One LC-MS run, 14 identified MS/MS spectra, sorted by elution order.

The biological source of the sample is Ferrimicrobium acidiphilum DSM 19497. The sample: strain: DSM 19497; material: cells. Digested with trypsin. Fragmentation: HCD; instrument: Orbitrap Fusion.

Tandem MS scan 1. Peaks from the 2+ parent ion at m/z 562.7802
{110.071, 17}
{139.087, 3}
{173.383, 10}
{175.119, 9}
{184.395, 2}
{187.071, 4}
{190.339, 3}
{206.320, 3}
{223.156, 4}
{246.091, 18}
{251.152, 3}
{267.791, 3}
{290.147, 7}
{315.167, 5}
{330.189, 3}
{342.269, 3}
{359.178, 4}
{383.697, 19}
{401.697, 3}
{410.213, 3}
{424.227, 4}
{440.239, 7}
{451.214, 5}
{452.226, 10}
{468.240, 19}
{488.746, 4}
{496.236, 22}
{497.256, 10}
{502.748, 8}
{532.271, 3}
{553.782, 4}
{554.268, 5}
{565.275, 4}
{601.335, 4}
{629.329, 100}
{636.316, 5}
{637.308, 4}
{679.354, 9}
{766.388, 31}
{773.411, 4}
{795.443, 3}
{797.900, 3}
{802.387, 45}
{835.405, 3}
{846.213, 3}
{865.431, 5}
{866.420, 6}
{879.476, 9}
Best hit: MNLHPLEDR
Probability correct: 99%
PTMs: none
Calculated monoisotopic mass: 1123.5444 Da
Precursor error: +1.3 ppm
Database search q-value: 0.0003
Annotated peaks:
{110.071, 17} <immonium H>
{139.087, 3} <?>
{173.383, 10} <?>
{175.119, 9} <y(1)>
{184.395, 2} <?>
{187.071, 4} <?>
{190.339, 3} <?>
{206.320, 3} <?>
{223.156, 4} <internal LH-CO>
{246.091, 18} <b(2)>
{251.152, 3} <internal LH>
{267.791, 3} <?>
{290.147, 7} <y(2)>
{315.167, 5} <y(5)²⁺>
{330.189, 3} <?>
{342.269, 3} <?>
{359.178, 4} <b(3)>
{383.697, 19} <y(6)²⁺>
{401.697, 3} <?>
{410.213, 3} <?>
{424.227, 4} <?>
{440.239, 7} <y(7)²⁺>
{451.214, 5} <?>
{452.226, 10} <?>
{468.240, 19} <a(4)>
{488.746, 4} <y(8)-NH3²⁺>
{496.236, 22} <b(4)>
{497.256, 10} <y(8)²⁺>
{502.748, 8} <?>
{532.271, 3} <y(4)>
{553.782, 4} <parent-H2O²⁺>
{554.268, 5} <parent-NH3²⁺>
{565.275, 4} <?>
{601.335, 4} <?>
{629.329, 100} <y(5)>
{636.316, 5} <?>
{637.308, 4} <?>
{679.354, 9} <?>
{766.388, 31} <y(6)>
{773.411, 4} <?>
{795.443, 3} <?>
{797.900, 3} <?>
{802.387, 45} <?>
{835.405, 3} <?>
{846.213, 3} <?>
{865.431, 5} <?>
{866.420, 6} <?>
{879.476, 9} <y(7)>

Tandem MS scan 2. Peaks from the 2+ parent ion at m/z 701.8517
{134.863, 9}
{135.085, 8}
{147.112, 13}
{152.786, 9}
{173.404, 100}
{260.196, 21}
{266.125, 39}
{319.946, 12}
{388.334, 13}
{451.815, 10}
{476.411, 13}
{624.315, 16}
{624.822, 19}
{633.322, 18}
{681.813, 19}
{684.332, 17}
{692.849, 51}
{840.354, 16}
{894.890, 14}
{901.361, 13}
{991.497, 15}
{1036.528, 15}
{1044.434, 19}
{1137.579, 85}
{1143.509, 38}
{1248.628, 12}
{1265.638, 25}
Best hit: HQTGDSVDGFVLK
Probability correct: 99%
PTMs: none
Calculated monoisotopic mass: 1401.6888 Da
Precursor error: +0.0 ppm
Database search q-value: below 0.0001
Annotated peaks:
{134.863, 9} <?>
{135.085, 8} <?>
{147.112, 13} <y(1)>
{152.786, 9} <?>
{173.404, 100} <?>
{260.196, 21} <y(2)>
{266.125, 39} <b(2)>
{319.946, 12} <?>
{388.334, 13} <?>
{451.815, 10} <?>
{476.411, 13} <?>
{624.315, 16} <y(12)-H2O²⁺>
{624.822, 19} <y(12)-H2O²⁺ M+1>
{633.322, 18} <y(12)²⁺>
{681.813, 19} <?>
{684.332, 17} <?>
{692.849, 51} <parent-H2O²⁺>
{840.354, 16} <b(8)>
{894.890, 14} <?>
{901.361, 13} <?>
{991.497, 15} <?>
{1036.528, 15} <y(10)>
{1044.434, 19} <b(10)>
{1137.579, 85} <y(11)>
{1143.509, 38} <b(11)>
{1248.628, 12} <y(12)-NH3>
{1265.638, 25} <y(12)>

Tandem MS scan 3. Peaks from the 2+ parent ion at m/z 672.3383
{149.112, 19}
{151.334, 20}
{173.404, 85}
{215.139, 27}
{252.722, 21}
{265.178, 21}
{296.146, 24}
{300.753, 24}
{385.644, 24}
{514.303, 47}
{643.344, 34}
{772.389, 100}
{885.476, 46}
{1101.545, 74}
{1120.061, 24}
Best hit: ELSEIEEPLER
Probability correct: 99%
PTMs: none
Calculated monoisotopic mass: 1342.6616 Da
Precursor error: +0.3 ppm
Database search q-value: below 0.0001
Annotated peaks:
{149.112, 19} <?>
{151.334, 20} <?>
{173.404, 85} <?>
{215.139, 27} <a(2)>
{252.722, 21} <?>
{265.178, 21} <?>
{296.146, 24} <?>
{300.753, 24} <?>
{385.644, 24} <?>
{514.303, 47} <y(4)>
{643.344, 34} <y(5)>
{772.389, 100} <y(6)>
{885.476, 46} <y(7)>
{1101.545, 74} <y(9)>
{1120.061, 24} <?>

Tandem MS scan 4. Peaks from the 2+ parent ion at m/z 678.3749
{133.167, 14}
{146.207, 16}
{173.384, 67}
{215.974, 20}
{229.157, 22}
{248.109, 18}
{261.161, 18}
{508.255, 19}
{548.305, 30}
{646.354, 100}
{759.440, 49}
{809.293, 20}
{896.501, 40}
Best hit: FLAQHLPTSSVR
Probability correct: 90%
PTMs: none
Calculated monoisotopic mass: 1354.7357 Da
Precursor error: -0.4 ppm
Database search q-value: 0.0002
Annotated peaks:
{133.167, 14} <?>
{146.207, 16} <?>
{173.384, 67} <?>
{215.974, 20} <?>
{229.157, 22} <?>
{248.109, 18} <?>
{261.161, 18} <b(2)>
{508.255, 19} <?>
{548.305, 30} <y(10)²⁺>
{646.354, 100} <y(6)>
{759.440, 49} <y(7)>
{809.293, 20} <?>
{896.501, 40} <y(8)>

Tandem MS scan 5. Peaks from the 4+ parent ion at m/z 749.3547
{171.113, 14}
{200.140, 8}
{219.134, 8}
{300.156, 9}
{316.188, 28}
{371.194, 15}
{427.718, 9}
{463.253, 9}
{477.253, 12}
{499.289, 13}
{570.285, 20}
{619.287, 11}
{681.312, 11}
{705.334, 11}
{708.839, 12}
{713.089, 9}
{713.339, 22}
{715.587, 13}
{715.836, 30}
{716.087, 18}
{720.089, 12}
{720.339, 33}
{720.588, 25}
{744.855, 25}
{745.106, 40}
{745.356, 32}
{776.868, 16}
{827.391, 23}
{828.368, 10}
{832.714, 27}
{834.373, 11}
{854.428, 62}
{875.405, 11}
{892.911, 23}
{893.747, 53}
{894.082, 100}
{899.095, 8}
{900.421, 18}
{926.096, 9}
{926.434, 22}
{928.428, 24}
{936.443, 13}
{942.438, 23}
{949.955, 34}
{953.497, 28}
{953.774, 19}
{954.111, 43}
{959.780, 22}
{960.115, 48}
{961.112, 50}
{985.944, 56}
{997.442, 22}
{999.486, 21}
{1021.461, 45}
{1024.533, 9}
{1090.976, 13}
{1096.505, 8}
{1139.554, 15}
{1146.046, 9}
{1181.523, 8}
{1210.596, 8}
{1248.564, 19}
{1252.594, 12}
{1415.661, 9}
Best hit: LGEAKPEEVADAMTHYGVVYEHHDPTV
Probability correct: 99%
PTMs: none
Calculated monoisotopic mass: 2993.3865 Da
Precursor error: +1.1 ppm
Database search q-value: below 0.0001
Annotated peaks:
{171.113, 14} <b(2)>
{200.140, 8} <internal AK>
{219.134, 8} <y(2)>
{300.156, 9} <b(3)>
{316.188, 28} <y(3)>
{371.194, 15} <b(4)>
{427.718, 9} <b(8)²⁺>
{463.253, 9} <?>
{477.253, 12} <b(9)²⁺>
{499.289, 13} <b(5)>
{570.285, 20} <b(11)²⁺>
{619.287, 11} <y(16)³⁺>
{681.312, 11} <y(18)³⁺>
{705.334, 11} <y(6)>
{708.839, 12} <?>
{713.089, 9} <?>
{713.339, 22} <b(14)-NH3²⁺>
{715.587, 13} <?>
{715.836, 30} <?>
{716.087, 18} <?>
{720.089, 12} <?>
{720.339, 33} <?>
{720.588, 25} <?>
{744.855, 25} <parent-H2O⁴⁺>
{745.106, 40} <parent-NH3⁴⁺>
{745.356, 32} <parent-NH3⁴⁺ M+1>
{776.868, 16} <y(13)²⁺>
{827.391, 23} <y(14)²⁺>
{828.368, 10} <?>
{832.714, 27} <y(22)³⁺>
{834.373, 11} <y(7)>
{854.428, 62} <b(8)>
{875.405, 11} <y(23)³⁺>
{892.911, 23} <y(15)²⁺>
{893.747, 53} <b(24)³⁺>
{894.082, 100} <b(24)³⁺ M+1>
{899.095, 8} <y(24)³⁺>
{900.421, 18} <b(17)²⁺>
{926.096, 9} <b(25)³⁺>
{926.434, 22} <b(25)³⁺ M+1>
{928.428, 24} <y(16)²⁺>
{936.443, 13} <?>
{942.438, 23} <?>
{949.955, 34} <b(18)²⁺>
{953.497, 28} <b(9)>
{953.774, 19} <?>
{954.111, 43} <?>
{959.780, 22} <b(26)³⁺>
{960.115, 48} <b(26)³⁺ M+1>
{961.112, 50} <y(26)³⁺>
{985.944, 56} <y(17)²⁺>
{997.442, 22} <y(8)>
{999.486, 21} <b(19)²⁺>
{1021.461, 45} <y(18)²⁺>
{1024.533, 9} <b(10)>
{1090.976, 13} <?>
{1096.505, 8} <y(9)>
{1139.554, 15} <b(11)>
{1146.046, 9} <?>
{1181.523, 8} <?>
{1210.596, 8} <b(12)>
{1248.564, 19} <y(22)²⁺>
{1252.594, 12} <y(11)>
{1415.661, 9} <y(12)>

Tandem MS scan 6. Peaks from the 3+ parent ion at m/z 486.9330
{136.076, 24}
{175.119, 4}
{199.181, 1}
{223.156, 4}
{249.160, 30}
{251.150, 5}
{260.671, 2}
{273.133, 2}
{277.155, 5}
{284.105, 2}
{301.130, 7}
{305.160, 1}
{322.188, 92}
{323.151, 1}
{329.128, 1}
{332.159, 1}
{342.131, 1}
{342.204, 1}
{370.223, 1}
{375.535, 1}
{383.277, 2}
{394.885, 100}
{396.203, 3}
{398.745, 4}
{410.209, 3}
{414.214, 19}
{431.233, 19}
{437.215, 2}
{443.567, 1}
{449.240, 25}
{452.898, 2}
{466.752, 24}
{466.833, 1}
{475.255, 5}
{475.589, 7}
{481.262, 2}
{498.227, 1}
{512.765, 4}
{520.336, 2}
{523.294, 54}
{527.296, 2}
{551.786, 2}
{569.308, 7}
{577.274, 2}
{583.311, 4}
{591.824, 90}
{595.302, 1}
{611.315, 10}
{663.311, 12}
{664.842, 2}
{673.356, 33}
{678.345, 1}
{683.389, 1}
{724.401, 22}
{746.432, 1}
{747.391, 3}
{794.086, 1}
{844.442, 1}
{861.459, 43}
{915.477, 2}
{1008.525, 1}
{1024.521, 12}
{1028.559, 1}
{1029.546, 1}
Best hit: LYHLLRPEDFR
Probability correct: 99%
PTMs: none
Calculated monoisotopic mass: 1457.7779 Da
Precursor error: -0.5 ppm
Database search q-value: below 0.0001
Annotated peaks:
{136.076, 24} <immonium Y>
{175.119, 4} <y(1)>
{199.181, 1} <?>
{223.156, 4} <internal HL-CO>
{249.160, 30} <a(2)>
{251.150, 5} <internal HL>
{260.671, 2} <?>
{273.133, 2} <internal YH-CO>
{277.155, 5} <b(2)>
{284.105, 2} <?>
{301.130, 7} <internal YH>
{305.160, 1} <y(2)-NH3>
{322.188, 92} <y(2)>
{323.151, 1} <y(5)-H2O²⁺>
{329.128, 1} <?>
{332.159, 1} <y(5)²⁺>
{342.131, 1} <internal PED>
{342.204, 1} <?>
{370.223, 1} <?>
{375.535, 1} <?>
{383.277, 2} <internal LLR>
{394.885, 100} <y(9)³⁺>
{396.203, 3} <b(3)-H2O>
{398.745, 4} <b(6)²⁺>
{410.209, 3} <y(6)²⁺>
{414.214, 19} <b(3)>
{431.233, 19} <?>
{437.215, 2} <y(3)>
{443.567, 1} <?>
{449.240, 25} <y(10)³⁺>
{452.898, 2} <?>
{466.752, 24} <y(7)²⁺>
{466.833, 1} <?>
{475.255, 5} <?>
{475.589, 7} <?>
{481.262, 2} <parent-NH3³⁺>
{498.227, 1} <internal RPED>
{512.765, 4} <?>
{520.336, 2} <internal HLLR>
{523.294, 54} <y(8)²⁺>
{527.296, 2} <b(4)>
{551.786, 2} <?>
{569.308, 7} <b(9)²⁺>
{577.274, 2} <?>
{583.311, 4} <y(9)-NH3²⁺>
{591.824, 90} <y(9)²⁺>
{595.302, 1} <?>
{611.315, 10} <?>
{663.311, 12} <y(5)>
{664.842, 2} <y(10)-NH3²⁺>
{673.356, 33} <y(10)²⁺>
{678.345, 1} <?>
{683.389, 1} <?>
{724.401, 22} <?>
{746.432, 1} <?>
{747.391, 3} <?>
{794.086, 1} <?>
{844.442, 1} <?>
{861.459, 43} <?>
{915.477, 2} <y(7)-NH3>
{1008.525, 1} <?>
{1024.521, 12} <?>
{1028.559, 1} <y(8)-NH3>
{1029.546, 1} <?>

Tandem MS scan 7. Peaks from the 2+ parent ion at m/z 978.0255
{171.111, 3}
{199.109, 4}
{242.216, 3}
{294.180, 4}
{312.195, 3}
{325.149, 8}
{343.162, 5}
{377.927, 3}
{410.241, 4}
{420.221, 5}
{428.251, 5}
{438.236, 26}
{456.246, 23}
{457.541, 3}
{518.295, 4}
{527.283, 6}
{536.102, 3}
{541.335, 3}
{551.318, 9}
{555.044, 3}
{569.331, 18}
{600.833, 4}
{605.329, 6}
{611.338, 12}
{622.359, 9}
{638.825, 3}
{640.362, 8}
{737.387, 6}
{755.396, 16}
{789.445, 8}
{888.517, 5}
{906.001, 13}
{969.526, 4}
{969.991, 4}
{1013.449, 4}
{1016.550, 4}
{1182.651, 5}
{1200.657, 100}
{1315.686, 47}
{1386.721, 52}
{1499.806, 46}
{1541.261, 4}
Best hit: GSPTIIADPSGAVALSAAGTAK
Probability correct: 90%
PTMs: none
Calculated monoisotopic mass: 1954.0371 Da
Precursor error: -0.3 ppm
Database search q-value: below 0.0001
Annotated peaks:
{171.111, 3} <?>
{199.109, 4} <internal PT>
{242.216, 3} <?>
{294.180, 4} <internal PTI-H2O>
{312.195, 3} <internal PTI>
{325.149, 8} <b(4)-H2O>
{343.162, 5} <b(4)>
{377.927, 3} <?>
{410.241, 4} <?>
{420.221, 5} <?>
{428.251, 5} <a(5)>
{438.236, 26} <b(5)-H2O>
{456.246, 23} <b(5)>
{457.541, 3} <?>
{518.295, 4} <y(6)>
{527.283, 6} <?>
{536.102, 3} <?>
{541.335, 3} <a(6)>
{551.318, 9} <b(6)-H2O>
{555.044, 3} <?>
{569.331, 18} <b(6)>
{600.833, 4} <y(14)²⁺>
{605.329, 6} <y(7)>
{611.338, 12} <internal PTIIAD>
{622.359, 9} <b(7)-H2O>
{638.825, 3} <?>
{640.362, 8} <b(7)>
{737.387, 6} <b(8)-H2O>
{755.396, 16} <b(8)>
{789.445, 8} <y(9)>
{888.517, 5} <y(10)>
{906.001, 13} <y(20)²⁺>
{969.526, 4} <?>
{969.991, 4} <?>
{1013.449, 4} <?>
{1016.550, 4} <?>
{1182.651, 5} <y(14)-H2O>
{1200.657, 100} <y(14)>
{1315.686, 47} <y(15)>
{1386.721, 52} <y(16)>
{1499.806, 46} <y(17)>
{1541.261, 4} <?>

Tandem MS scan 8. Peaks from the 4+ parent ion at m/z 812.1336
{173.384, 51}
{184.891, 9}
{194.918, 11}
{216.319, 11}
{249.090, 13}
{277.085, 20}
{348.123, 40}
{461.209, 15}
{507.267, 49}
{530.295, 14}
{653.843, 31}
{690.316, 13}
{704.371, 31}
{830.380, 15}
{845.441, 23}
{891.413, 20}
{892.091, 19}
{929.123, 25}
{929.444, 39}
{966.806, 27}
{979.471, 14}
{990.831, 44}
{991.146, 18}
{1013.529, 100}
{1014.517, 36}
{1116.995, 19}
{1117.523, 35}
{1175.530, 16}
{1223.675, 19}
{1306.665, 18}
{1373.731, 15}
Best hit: M(+15.99)EAIIWDEGM(+15.99)GDKFHTEPIPANLEAAAEK
Probability correct: 90%
PTMs: oxidation on M1 and oxidation on M10
Calculated monoisotopic mass: 3244.5057 Da
Precursor error: -0.1 ppm
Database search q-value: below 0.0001
Annotated peaks:
{173.384, 51} <?>
{184.891, 9} <?>
{194.918, 11} <?>
{216.319, 11} <?>
{249.090, 13} <a(2)>
{277.085, 20} <b(2)>
{348.123, 40} <b(3)>
{461.209, 15} <b(4)>
{507.267, 49} <y(10)²⁺>
{530.295, 14} <?>
{653.843, 31} <?>
{690.316, 13} <?>
{704.371, 31} <?>
{830.380, 15} <?>
{845.441, 23} <y(8)>
{891.413, 20} <y(24)³⁺>
{892.091, 19} <?>
{929.123, 25} <y(25)³⁺>
{929.444, 39} <?>
{966.806, 27} <y(26)³⁺>
{979.471, 14} <?>
{990.831, 44} <?>
{991.146, 18} <?>
{1013.529, 100} <y(10)>
{1014.517, 36} <?>
{1116.995, 19} <b(19)²⁺>
{1117.523, 35} <?>
{1175.530, 16} <?>
{1223.675, 19} <y(12)>
{1306.665, 18} <?>
{1373.731, 15} <?>

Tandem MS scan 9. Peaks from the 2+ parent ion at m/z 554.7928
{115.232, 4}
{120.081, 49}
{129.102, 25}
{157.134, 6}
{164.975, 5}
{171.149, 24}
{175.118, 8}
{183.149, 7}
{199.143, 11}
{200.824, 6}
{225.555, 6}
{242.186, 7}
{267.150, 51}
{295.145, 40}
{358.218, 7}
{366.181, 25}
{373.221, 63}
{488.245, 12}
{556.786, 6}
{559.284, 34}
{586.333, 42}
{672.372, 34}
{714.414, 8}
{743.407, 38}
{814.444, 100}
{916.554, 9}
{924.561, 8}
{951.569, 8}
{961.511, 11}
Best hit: FFAALADPTR
Probability correct: 99%
PTMs: none
Calculated monoisotopic mass: 1107.5713 Da
Precursor error: -0.2 ppm
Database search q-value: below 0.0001
Annotated peaks:
{115.232, 4} <?>
{120.081, 49} <immonium F>
{129.102, 25} <?>
{157.134, 6} <?>
{164.975, 5} <?>
{171.149, 24} <?>
{175.118, 8} <y(1)>
{183.149, 7} <?>
{199.143, 11} <?>
{200.824, 6} <?>
{225.555, 6} <?>
{242.186, 7} <?>
{267.150, 51} <a(2)>
{295.145, 40} <b(2)>
{358.218, 7} <?>
{366.181, 25} <b(3)>
{373.221, 63} <y(3)>
{488.245, 12} <y(4)>
{556.786, 6} <?>
{559.284, 34} <y(5)>
{586.333, 42} <?>
{672.372, 34} <y(6)>
{714.414, 8} <?>
{743.407, 38} <y(7)>
{814.444, 100} <y(8)>
{916.554, 9} <?>
{924.561, 8} <?>
{951.569, 8} <?>
{961.511, 11} <y(9)>

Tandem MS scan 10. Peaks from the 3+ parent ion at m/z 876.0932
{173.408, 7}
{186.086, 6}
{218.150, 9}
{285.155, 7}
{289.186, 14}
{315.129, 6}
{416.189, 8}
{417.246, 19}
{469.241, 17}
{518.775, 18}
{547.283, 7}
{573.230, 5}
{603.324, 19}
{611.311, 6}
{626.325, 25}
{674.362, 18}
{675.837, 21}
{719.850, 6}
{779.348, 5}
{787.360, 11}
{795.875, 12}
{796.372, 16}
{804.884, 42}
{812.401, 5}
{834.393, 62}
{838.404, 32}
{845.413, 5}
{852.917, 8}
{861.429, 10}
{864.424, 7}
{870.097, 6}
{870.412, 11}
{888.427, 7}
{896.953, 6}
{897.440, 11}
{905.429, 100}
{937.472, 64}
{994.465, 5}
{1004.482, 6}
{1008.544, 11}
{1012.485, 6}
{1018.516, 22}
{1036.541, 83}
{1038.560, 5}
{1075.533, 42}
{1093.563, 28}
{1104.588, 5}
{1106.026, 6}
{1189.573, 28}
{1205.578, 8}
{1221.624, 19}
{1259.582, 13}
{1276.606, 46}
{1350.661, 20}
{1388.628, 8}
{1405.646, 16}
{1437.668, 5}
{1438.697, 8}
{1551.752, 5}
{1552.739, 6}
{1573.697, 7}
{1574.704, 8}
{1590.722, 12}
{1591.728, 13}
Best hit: DSGRPLPDVVGQESNGLAC(+57.02)AWQAAK
Probability correct: 99%
PTMs: carbamidomethylation on C19
Calculated monoisotopic mass: 2625.2605 Da
Precursor error: -1.1 ppm
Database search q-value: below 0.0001
Annotated peaks:
{173.408, 7} <?>
{186.086, 6} <internal GQ>
{218.150, 9} <y(2)>
{285.155, 7} <internal VGQ>
{289.186, 14} <y(3)>
{315.129, 6} <internal GQE>
{416.189, 8} <b(4)>
{417.246, 19} <y(4)>
{469.241, 17} <b(9)²⁺>
{518.775, 18} <b(10)²⁺>
{547.283, 7} <b(11)²⁺>
{573.230, 5} <?>
{603.324, 19} <y(5)>
{611.311, 6} <b(12)²⁺>
{626.325, 25} <b(6)>
{674.362, 18} <y(6)>
{675.837, 21} <b(13)²⁺>
{719.850, 6} <?>
{779.348, 5} <?>
{787.360, 11} <y(15)-NH3²⁺>
{795.875, 12} <y(15)²⁺>
{796.372, 16} <b(16)-NH3²⁺>
{804.884, 42} <b(16)²⁺>
{812.401, 5} <?>
{834.393, 62} <y(7)>
{838.404, 32} <b(8)>
{845.413, 5} <y(16)²⁺>
{852.917, 8} <b(17)-NH3²⁺>
{861.429, 10} <b(17)²⁺>
{864.424, 7} <?>
{870.097, 6} <parent-H2O³⁺>
{870.412, 11} <parent-NH3³⁺>
{888.427, 7} <b(18)-NH3²⁺>
{896.953, 6} <b(18)²⁺>
{897.440, 11} <?>
{905.429, 100} <y(8)>
{937.472, 64} <b(9)>
{994.465, 5} <?>
{1004.482, 6} <?>
{1008.544, 11} <a(10)>
{1012.485, 6} <b(20)²⁺>
{1018.516, 22} <y(9)>
{1036.541, 83} <b(10)>
{1038.560, 5} <?>
{1075.533, 42} <y(10)>
{1093.563, 28} <b(11)>
{1104.588, 5} <?>
{1106.026, 6} <?>
{1189.573, 28} <y(11)>
{1205.578, 8} <?>
{1221.624, 19} <b(12)>
{1259.582, 13} <y(12)-NH3>
{1276.606, 46} <y(12)>
{1350.661, 20} <b(13)>
{1388.628, 8} <y(13)-NH3>
{1405.646, 16} <y(13)>
{1437.668, 5} <?>
{1438.697, 8} <?>
{1551.752, 5} <b(15)>
{1552.739, 6} <?>
{1573.697, 7} <y(15)-NH3>
{1574.704, 8} <y(15)-NH3 M+1>
{1590.722, 12} <y(15)>
{1591.728, 13} <b(16)-NH3>

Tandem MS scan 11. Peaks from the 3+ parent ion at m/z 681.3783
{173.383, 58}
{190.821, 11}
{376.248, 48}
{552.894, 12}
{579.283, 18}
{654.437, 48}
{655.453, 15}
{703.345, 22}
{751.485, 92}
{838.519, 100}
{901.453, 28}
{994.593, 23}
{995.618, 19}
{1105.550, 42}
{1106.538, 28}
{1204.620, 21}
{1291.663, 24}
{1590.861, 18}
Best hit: TRNPFSPTFGVSPPLLVGR
Probability correct: 90%
PTMs: none
Calculated monoisotopic mass: 2041.1109 Da
Precursor error: +1.1 ppm
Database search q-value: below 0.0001
Annotated peaks:
{173.383, 58} <?>
{190.821, 11} <?>
{376.248, 48} <y(7)²⁺>
{552.894, 12} <?>
{579.283, 18} <?>
{654.437, 48} <y(6)>
{655.453, 15} <?>
{703.345, 22} <b(6)>
{751.485, 92} <y(7)>
{838.519, 100} <y(8)>
{901.453, 28} <b(8)>
{994.593, 23} <y(10)>
{995.618, 19} <?>
{1105.550, 42} <b(10)>
{1106.538, 28} <?>
{1204.620, 21} <b(11)>
{1291.663, 24} <b(12)>
{1590.861, 18} <?>

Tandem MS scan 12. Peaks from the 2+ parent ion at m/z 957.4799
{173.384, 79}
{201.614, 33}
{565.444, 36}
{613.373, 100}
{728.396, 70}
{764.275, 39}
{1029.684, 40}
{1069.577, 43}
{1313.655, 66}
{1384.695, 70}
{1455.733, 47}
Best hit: VIDMAADELDIDPVEIR
Probability correct: 90%
PTMs: none
Calculated monoisotopic mass: 1912.9452 Da
Precursor error: +0.0 ppm
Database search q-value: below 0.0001
Annotated peaks:
{173.384, 79} <?>
{201.614, 33} <?>
{565.444, 36} <?>
{613.373, 100} <y(5)>
{728.396, 70} <y(6)>
{764.275, 39} <?>
{1029.684, 40} <?>
{1069.577, 43} <y(9)>
{1313.655, 66} <y(11)>
{1384.695, 70} <y(12)>
{1455.733, 47} <y(13)>

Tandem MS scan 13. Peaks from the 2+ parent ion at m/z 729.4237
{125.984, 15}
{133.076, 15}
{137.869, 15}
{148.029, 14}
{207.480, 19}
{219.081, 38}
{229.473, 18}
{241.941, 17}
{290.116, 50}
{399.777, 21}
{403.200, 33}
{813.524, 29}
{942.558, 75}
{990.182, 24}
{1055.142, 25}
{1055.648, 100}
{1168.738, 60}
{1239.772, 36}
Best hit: M(+15.99)AALIEDLLLLAR
Probability correct: 90%
PTMs: oxidation on M1
Calculated monoisotopic mass: 1456.8323 Da
Precursor error: +0.3 ppm
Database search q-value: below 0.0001
Annotated peaks:
{125.984, 15} <?>
{133.076, 15} <?>
{137.869, 15} <?>
{148.029, 14} <?>
{207.480, 19} <?>
{219.081, 38} <b(2)>
{229.473, 18} <?>
{241.941, 17} <?>
{290.116, 50} <b(3)>
{399.777, 21} <?>
{403.200, 33} <b(4)>
{813.524, 29} <y(7)>
{942.558, 75} <y(8)>
{990.182, 24} <?>
{1055.142, 25} <?>
{1055.648, 100} <y(9)>
{1168.738, 60} <y(10)>
{1239.772, 36} <y(11)>

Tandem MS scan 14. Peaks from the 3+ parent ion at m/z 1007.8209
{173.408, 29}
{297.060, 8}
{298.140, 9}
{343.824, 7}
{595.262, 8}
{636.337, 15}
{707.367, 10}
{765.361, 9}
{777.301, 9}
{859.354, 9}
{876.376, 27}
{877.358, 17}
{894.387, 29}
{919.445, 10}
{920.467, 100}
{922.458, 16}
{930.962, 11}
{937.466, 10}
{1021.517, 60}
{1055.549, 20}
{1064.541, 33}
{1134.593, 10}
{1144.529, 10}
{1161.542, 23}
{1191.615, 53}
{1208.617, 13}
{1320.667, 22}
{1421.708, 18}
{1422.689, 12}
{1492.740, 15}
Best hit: WMFENSVPGLPEAAATEGLTPLEFMQR
Probability correct: 90%
PTMs: none
Calculated monoisotopic mass: 3020.4412 Da
Precursor error: -0.1 ppm
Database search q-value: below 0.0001
Annotated peaks:
{173.408, 29} <?>
{297.060, 8} <?>
{298.140, 9} <internal PEA>
{343.824, 7} <?>
{595.262, 8} <?>
{636.337, 15} <?>
{707.367, 10} <?>
{765.361, 9} <?>
{777.301, 9} <b(6)-H2O>
{859.354, 9} <?>
{876.376, 27} <b(7)-H2O>
{877.358, 17} <b(7)-NH3>
{894.387, 29} <b(7)>
{919.445, 10} <?>
{920.467, 100} <y(7)>
{922.458, 16} <y(17)-NH3²⁺>
{930.962, 11} <y(17)²⁺>
{937.466, 10} <?>
{1021.517, 60} <y(8)>
{1055.549, 20} <y(20)-H2O²⁺>
{1064.541, 33} <y(20)²⁺>
{1134.593, 10} <y(9)>
{1144.529, 10} <b(10)-NH3>
{1161.542, 23} <b(10)>
{1191.615, 53} <y(10)>
{1208.617, 13} <?>
{1320.667, 22} <y(11)>
{1421.708, 18} <y(12)>
{1422.689, 12} <?>
{1492.740, 15} <y(13)>